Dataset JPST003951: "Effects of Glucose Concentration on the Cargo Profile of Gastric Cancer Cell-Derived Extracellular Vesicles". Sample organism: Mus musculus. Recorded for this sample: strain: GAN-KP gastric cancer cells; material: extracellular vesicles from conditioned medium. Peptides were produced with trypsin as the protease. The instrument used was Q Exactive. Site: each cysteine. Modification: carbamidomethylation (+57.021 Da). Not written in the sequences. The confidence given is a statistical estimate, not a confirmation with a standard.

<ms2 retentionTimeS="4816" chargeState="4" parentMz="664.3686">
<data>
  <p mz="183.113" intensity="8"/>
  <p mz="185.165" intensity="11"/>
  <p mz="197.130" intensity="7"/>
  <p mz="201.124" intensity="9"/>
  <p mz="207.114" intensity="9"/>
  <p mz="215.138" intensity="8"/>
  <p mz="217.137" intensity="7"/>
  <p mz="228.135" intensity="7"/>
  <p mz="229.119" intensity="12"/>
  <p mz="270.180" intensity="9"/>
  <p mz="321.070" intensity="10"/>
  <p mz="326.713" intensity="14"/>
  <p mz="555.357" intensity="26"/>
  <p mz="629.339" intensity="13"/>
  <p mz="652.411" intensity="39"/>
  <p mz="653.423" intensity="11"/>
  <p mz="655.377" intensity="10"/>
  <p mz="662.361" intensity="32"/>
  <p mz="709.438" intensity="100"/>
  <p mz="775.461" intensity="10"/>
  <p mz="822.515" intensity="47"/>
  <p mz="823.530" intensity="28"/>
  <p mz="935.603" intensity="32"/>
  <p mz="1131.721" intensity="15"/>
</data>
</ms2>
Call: FSSAVGLVTIVECCPVLLGPPLLGR
P(correct): 0.90
Elemental formula: C120H200N30O33S2
Monoisotopic mass: 2653.4336 Da
Explained intensity: 81%
Cleavages seen: 7 of 24
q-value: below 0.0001
Species: Mus musculus
Observed mass: 2653.445 Da
Order taken from the database: F1-L7, V8-C14, P15-V16, P21-R25
Explained peaks: 555.36 -> y5 | 652.41 -> y6 | 326.71 -> y6^2 | 709.44 -> y7 | 822.52 -> y8 | 935.60 -> y9 | 1131.72 -> y11 | 662.36 -> b7 | 207.11 -> a2 | 183.11 -> internal VT-18 | 197.13 -> internal PV | 201.12 -> internal VT | 215.14 -> internal TI | 228.14 -> internal AVG | 229.12 -> internal VE | 270.18 -> internal VGL | 321.07 -> internal CC